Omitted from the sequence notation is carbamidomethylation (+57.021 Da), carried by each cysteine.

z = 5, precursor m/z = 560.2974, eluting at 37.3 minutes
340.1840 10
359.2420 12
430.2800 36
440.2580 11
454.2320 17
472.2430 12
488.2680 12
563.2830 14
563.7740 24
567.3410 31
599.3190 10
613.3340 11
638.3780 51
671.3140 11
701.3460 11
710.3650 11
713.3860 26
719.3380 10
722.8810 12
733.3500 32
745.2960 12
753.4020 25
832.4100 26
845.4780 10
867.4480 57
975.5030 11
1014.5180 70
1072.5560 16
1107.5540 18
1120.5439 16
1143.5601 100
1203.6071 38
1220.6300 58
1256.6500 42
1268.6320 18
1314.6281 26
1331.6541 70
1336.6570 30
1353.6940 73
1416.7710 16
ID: LDKDNFVKNEQLPIEFNDAHAALR
How sure: highly likely, 90%
Elemental formula: C124H193N35O39
Calculated monoisotopic mass: 2796.4195 Da
Error: +11.1 ppm
Matched intensity: 73%
Bond coverage: 14 of 23
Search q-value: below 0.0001
Taxon: Flavobacterium johnsoniae
Measured neutral mass: 2796.451 Da
Fragment ions:
340.1840	b3-NH3
359.2420	y3
430.2800	y4
454.2320	b4-H2O
472.2430	b4
563.2830	y10-H2O 2+
563.7740	y10-NH3 2+
567.3410	y5
638.3780	y6
722.8810	b12 2+
733.3500	b6
753.4020	y7
867.4480	y8
1014.5180	y9
1107.5540	b19-NH3 2+
1143.5601	y10
1203.6071	b10
1256.6500	y11
1314.6281	b11-NH3
1331.6541	b11
1336.6570	y12-NH3
1353.6940	y12

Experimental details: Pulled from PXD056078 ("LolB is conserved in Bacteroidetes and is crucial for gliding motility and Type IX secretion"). Source species: Flavobacterium johnsoniae. Peptides were produced with trypsin as the protease. Measurements were performed with timsTOF Pro as the instrument.